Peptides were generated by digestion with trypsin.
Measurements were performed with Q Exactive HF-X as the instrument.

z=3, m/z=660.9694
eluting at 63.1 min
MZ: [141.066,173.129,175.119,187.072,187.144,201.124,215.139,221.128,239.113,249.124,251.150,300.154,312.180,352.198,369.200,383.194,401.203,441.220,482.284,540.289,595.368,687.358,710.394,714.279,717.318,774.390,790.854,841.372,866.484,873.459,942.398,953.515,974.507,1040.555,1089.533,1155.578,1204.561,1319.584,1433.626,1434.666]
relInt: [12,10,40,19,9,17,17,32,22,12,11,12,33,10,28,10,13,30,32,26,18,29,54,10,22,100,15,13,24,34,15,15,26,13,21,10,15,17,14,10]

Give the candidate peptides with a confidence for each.
- AN[Deamidated]ITFNDN[Deamidated]DTVSFVEHR - fairly high, 95%

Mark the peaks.
y6 774.390 | y1 175.119 | y7 873.459 | y2 312.180 | int(TF-28) 221.128 | y3 441.220 | y5 687.358 | y4 540.289 | y8 974.507 | y12^2 717.318 | y9 1089.533 | b2 187.072 | int(TV) 201.124 | int(IT) 215.139 | y11 1319.584 | y13^2 790.854 | y10 1204.561 | y12 1433.626 | b4 401.203 | y14^2 841.372 | int(TF) 249.124 | b3 300.154 | int(TV-28) 173.129 | b4-18 383.194 | int(IT-28) 187.144

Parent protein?
Scavenger receptor class B member 1 (SCARB1, Q60417), residues 101 to 117.

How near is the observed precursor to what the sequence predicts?
Expected m/z 660.9693; deviation +0.1 ppm.

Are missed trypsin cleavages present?
Missed cleavages: none.